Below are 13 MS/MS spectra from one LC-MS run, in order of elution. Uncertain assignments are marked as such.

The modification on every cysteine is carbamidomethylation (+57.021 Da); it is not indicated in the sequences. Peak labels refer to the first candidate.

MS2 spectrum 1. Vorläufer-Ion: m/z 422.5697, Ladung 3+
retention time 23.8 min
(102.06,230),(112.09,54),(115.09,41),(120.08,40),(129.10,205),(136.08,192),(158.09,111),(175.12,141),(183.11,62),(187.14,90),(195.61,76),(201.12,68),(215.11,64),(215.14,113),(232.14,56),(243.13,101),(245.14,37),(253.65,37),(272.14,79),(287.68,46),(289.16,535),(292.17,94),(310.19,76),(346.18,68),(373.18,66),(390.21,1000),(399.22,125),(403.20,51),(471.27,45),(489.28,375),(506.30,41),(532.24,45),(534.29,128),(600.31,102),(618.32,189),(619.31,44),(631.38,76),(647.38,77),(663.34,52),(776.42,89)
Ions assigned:
175.12: y1+
232.14: y2+
289.16: y3+
390.21: y4+
195.61: y4++
489.28: y5+
245.14: y5++
618.32: y6+
292.17: b2+
534.29: b4+
647.38: b5+
776.42: b6+
158.09: y1-NH3+
215.11: y2-NH3+
272.14: y3-NH3+
373.18: y4-NH3+
471.27: y5-H2O+
600.31: y6-H2O+
403.20: b3-H2O+
506.30: a4+
183.11: int. VT-H2O
201.12: int. VT
215.14: int. EI-CO
243.13: int. EI
102.06: imm E
112.09: imm R-NH3
136.08: imm Y
Ranked matches:
  YKEILEVTGGR selected as M+1 [0.98]
Calculated mass: 1263.6823 Da
Observed mass: 1264.687 Da (M+1 peak)

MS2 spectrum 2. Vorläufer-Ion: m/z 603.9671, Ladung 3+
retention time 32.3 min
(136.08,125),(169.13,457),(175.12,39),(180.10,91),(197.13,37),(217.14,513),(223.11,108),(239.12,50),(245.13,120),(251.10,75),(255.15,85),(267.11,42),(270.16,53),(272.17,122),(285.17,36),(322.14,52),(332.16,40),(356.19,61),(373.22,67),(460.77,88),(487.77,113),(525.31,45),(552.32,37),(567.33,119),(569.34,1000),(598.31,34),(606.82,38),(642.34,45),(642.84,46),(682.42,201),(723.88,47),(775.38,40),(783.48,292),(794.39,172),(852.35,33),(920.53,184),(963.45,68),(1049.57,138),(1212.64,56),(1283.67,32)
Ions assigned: none
Ranked matches: not identified
Observed mass: 1808.879 Da

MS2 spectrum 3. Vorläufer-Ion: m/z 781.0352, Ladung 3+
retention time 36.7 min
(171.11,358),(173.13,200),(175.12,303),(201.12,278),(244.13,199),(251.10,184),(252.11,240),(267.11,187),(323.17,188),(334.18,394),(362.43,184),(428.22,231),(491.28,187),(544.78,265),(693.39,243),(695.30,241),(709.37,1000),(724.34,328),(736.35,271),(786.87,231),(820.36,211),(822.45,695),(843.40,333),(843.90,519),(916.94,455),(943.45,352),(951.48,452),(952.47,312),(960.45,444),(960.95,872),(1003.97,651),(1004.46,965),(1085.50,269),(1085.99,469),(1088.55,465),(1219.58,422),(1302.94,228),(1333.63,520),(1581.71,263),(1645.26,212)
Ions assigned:
175.12: y1+
709.37: y6+
822.45: y7+
951.48: y8+
1088.55: y9+
544.78: y9++
1219.58: y10+
1333.63: y11+
843.40: y14++
916.94: y15++
960.45: y16++
1003.97: y17++
1085.50: y18++
171.11: b2+
334.18: b3+
695.30: b12++
173.13: int. SL-CO
201.12: int. SL
251.10: int. YS
252.11: int. HN
843.90: y14++ iso1
960.95: y16++ iso1
1004.46: y17++ iso1
Ranked matches:
  GLYSSFNTHNMHEIGYSLNR selected as M+1 [0.99]
Calculated mass: 2339.0753 Da
Observed mass: 2340.084 Da (M+1 peak)

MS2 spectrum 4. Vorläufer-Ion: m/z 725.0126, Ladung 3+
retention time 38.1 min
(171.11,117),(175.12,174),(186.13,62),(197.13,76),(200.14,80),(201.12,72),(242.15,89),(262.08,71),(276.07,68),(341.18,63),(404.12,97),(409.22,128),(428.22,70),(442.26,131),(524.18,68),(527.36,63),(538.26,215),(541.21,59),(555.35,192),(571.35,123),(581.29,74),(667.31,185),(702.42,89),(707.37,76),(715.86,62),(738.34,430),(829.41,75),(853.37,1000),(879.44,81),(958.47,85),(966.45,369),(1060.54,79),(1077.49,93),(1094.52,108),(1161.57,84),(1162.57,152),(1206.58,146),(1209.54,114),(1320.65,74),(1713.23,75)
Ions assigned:
175.12: y1+
409.22: y3+
538.26: y4+
667.31: y5+
738.34: y6+
853.37: y7+
966.45: y8+
1094.52: y9+
1209.54: y10+
200.14: b2+
442.26: b4+
555.35: b5+
702.42: b6+
1206.58: b10+
1077.49: y9-NH3+
527.36: a5+
242.15: int. QI
262.08: int. TC
276.07: int. CD
404.12: int. CDQ
428.22: int. QIDA
524.18: int. FTCD
Ranked matches:
  AKELIFTCDQIDAEEAYR selected as M+1 [0.99]
Calculated mass: 2171.0205 Da
Observed mass: 2172.016 Da (M+1 peak)

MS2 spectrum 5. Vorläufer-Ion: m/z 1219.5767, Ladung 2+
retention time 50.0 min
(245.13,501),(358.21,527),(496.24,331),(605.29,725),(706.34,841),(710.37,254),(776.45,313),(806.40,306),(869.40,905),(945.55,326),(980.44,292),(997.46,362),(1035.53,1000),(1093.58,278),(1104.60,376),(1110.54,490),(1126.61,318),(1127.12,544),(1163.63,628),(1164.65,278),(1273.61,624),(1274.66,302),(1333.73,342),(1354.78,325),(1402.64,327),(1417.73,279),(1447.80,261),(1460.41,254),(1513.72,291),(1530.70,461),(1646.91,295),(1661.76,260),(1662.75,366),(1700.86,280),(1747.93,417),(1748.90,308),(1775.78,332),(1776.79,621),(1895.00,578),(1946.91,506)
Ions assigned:
605.29: y6+
706.34: y7+
869.40: y8+
997.46: y9+
1110.54: y10+
1273.61: y11+
1530.70: y13+
1661.76: y14+
1775.78: y15+
980.44: y9-NH3+
1776.79: y15+ iso1
Ranked matches:
  LSYQGLNMEQYLQYTGSDAQK selected as M+1 [0.85]
  anything else [0.15]
Calculated mass: 2436.1267 Da
Observed mass: 2437.139 Da (M+1 peak)

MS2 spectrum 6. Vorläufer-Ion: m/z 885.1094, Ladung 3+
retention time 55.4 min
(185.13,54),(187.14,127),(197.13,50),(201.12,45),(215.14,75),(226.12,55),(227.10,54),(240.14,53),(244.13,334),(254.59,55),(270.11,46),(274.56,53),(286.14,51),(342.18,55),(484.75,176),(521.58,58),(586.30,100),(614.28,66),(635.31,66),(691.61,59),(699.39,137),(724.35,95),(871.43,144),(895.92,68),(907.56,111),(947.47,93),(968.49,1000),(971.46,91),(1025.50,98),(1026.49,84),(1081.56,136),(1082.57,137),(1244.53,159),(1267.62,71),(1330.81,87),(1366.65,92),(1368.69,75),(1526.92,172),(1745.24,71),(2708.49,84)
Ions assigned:
586.30: y4+
699.39: y5+
871.43: y7+
968.49: y8+
484.75: y8++
1081.56: y9+
215.14: b2+
1267.62: y23-NH3++
197.13: b2-H2O+
1026.49: b10-H2O+
187.14: a2+
227.10: int. PE
286.14: int. GDI
1082.57: y9+ iso1
Ranked matches:
  TLPEESTQGTLEGDIIPGDITFYR selected as M+1 [0.90]
Calculated mass: 2651.2966 Da
Observed mass: 2652.306 Da (M+1 peak)

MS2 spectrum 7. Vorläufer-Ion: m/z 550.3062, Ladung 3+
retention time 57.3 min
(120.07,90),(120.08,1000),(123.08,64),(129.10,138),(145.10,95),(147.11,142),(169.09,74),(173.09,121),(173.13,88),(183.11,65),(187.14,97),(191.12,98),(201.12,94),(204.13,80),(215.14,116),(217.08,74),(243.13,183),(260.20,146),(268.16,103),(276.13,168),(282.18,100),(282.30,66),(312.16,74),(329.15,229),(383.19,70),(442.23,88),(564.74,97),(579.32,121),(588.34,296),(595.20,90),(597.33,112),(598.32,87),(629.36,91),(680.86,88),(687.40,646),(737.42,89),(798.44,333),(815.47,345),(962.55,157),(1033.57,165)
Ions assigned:
147.11: y1+
260.20: y2+
588.34: y5+
687.40: y6+
815.47: y7+
1033.57: y9+
173.09: b2+
129.10: y1-H2O+
798.44: y7-NH3+
268.16: b3-H2O+
597.33: b6-H2O+
145.10: a2+
173.13: int. SI-CO
183.11: int. SI-H2O
187.14: int. TL-CO
201.12: int. SI
215.14: int. TL
217.08: int. ES
243.13: int. LE
276.13: int. FQ
329.15: int. VND
120.08: imm F
Ranked matches:
  ATLESIAFQVNDVLK selected as M+1 [0.99]
Calculated mass: 1646.8879 Da
Observed mass: 1647.897 Da (M+1 peak)

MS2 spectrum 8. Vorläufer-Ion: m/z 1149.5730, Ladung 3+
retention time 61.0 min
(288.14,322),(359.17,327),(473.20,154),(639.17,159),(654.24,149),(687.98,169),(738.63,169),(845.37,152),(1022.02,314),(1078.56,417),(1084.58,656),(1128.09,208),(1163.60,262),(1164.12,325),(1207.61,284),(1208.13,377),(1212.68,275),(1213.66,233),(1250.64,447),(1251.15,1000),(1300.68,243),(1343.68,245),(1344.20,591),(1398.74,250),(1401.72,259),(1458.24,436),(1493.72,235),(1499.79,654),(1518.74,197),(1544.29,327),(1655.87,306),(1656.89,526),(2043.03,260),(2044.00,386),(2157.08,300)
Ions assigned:
1084.58: y8+
1212.68: y9+
1398.74: y11+
1499.79: y12+
1655.87: y14+
2043.03: y18+
1022.02: y18++
1078.56: y19++
1128.09: y20++
1163.60: y21++
1250.64: y23++
1343.68: y25++
1458.24: y27++
288.14: b3+
359.17: b4+
1251.15: y23++ iso1
1656.89: y14+ iso1
Ranked matches:
  GMVATANDSVSSAVISNADGVTGEKPLYFFLER selected as M+1 [0.90]
Calculated mass: 3444.6871 Da
Observed mass: 3445.697 Da (M+1 peak)

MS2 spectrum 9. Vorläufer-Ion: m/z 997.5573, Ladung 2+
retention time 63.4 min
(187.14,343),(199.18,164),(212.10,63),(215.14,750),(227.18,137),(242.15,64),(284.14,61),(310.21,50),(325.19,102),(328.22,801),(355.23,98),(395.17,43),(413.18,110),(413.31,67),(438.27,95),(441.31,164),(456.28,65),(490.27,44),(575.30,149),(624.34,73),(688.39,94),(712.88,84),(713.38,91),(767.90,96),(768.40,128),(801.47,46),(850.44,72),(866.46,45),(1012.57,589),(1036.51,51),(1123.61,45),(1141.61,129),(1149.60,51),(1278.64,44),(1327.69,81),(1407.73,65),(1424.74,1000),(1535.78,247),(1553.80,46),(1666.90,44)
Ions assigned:
575.30: y5+
688.39: y6+
801.47: y7+
1012.57: y9+
1141.61: y10+
1327.69: y11+
1424.74: y12+
712.88: y12++
215.14: b2+
328.22: b3+
441.31: b4+
1123.61: y10-H2O+
1407.73: y12-NH3+
1535.78: y13-NH3+
767.90: y13-H2O++
310.21: b3-H2O+
187.14: a2+
413.31: a4+
199.18: int. IL-CO
212.10: int. PN
227.18: int. IL
242.15: int. IQ
284.14: int. PW
325.19: int. PNL
355.23: int. LIQ
395.17: int. PWE-H2O
413.18: int. PWE
438.27: int. PNLL
624.34: int. PNLLGE
713.38: y12++ iso1
768.40: y13-H2O++ iso1
Ranked matches:
  TILIQPWEPNLLGEIEK selected as M+1 [0.99]
Calculated mass: 1992.0932 Da
Observed mass: 1993.100 Da (M+1 peak)

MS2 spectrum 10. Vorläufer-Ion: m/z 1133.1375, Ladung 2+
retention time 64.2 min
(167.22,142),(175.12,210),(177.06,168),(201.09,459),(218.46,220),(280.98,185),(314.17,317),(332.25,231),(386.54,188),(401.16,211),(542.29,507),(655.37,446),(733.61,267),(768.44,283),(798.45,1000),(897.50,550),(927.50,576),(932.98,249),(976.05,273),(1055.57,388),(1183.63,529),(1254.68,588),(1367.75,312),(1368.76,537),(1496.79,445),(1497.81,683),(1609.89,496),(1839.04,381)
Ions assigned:
175.12: y1+
798.45: y7+
927.50: y8+
1055.57: y9+
1183.63: y10+
1254.68: y11+
1367.75: y12+
1496.79: y13+
1609.89: y14+
976.05: y17++
201.09: b2+
314.17: b3+
542.29: b5+
655.37: b6+
768.44: b7+
897.50: b8+
1368.76: y12+ iso1
Ranked matches:
  EAILDILELAQKEPALNVER selected as M+1 [0.98]
Calculated mass: 2263.2424 Da
Observed mass: 2264.260 Da (M+1 peak)

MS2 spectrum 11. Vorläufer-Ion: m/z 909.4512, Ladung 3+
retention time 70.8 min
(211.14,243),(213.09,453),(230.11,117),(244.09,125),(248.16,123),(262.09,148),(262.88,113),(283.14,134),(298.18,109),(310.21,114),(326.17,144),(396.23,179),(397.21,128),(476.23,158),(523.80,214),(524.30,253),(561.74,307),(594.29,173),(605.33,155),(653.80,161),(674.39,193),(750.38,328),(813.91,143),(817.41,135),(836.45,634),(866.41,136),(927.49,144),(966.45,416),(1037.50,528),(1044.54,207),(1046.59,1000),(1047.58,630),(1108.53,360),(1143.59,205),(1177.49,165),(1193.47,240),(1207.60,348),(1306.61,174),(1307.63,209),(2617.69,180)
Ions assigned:
1207.60: y21++
1306.61: y23++
211.14: b2+
1044.54: b9+
836.45: b15++
476.23: y4-H2O+
Ranked matches:
  LPTNFTRDVIMKAPSADIM(+15.99)NSMTR selected as M+1 [0.15]
  LPTNFTRDVIMKAPSADIM(+15.99)N(+0.98)SMTR [0.10]
  LPTNFTRDVIMKAPSADIMNSM(+15.99)TR selected as M+1 [0.05]
  anything else [0.70]
Observed mass: 2725.332 Da (M+1 peak)

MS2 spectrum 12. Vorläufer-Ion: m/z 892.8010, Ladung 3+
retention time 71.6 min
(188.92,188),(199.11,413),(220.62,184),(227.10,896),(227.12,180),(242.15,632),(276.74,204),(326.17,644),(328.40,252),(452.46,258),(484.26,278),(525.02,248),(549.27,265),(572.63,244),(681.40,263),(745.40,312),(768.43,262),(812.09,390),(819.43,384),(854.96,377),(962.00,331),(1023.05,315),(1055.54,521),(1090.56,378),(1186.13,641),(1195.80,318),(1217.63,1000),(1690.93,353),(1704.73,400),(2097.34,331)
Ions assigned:
745.40: y6+
854.96: y14++
962.00: y16++
1217.63: y20++
812.09: y20+++
242.15: b2+
681.40: y6-CH4SO+
1055.54: b18-NH3++
326.17: int. PEV
Ranked matches:
  LQPEVWDVLEDVIKEHPVM(+15.99)LNR selected as M+1 [0.55]
  anything else [0.45]
Observed mass: 2675.381 Da (M+1 peak)

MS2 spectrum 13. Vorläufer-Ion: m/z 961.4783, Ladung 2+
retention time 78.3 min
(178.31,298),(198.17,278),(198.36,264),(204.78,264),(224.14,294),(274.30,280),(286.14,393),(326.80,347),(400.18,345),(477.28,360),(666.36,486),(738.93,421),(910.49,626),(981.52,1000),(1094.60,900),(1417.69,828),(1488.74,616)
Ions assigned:
666.36: y6+
910.49: y8+
981.52: y9+
1094.60: y10+
1417.69: y12+
1488.74: y13+
286.14: b3+
Ranked matches:
  IGDFACYIAMLYGLSAR selected as M+1 [0.90]
Calculated mass: 1919.9274 Da
Observed mass: 1920.942 Da (M+1 peak)

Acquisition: Organisms in this study: Anaerostipes caccae and Pseudoramibacter alactolyticus. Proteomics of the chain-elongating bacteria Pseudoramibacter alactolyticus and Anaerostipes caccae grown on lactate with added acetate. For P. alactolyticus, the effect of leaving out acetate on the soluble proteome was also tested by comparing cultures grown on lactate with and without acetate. Sample conditions: material: cells; time: mid-exponential phase. Cleavage enzyme: trypsin. Acquisition: HCD on Q Exactive.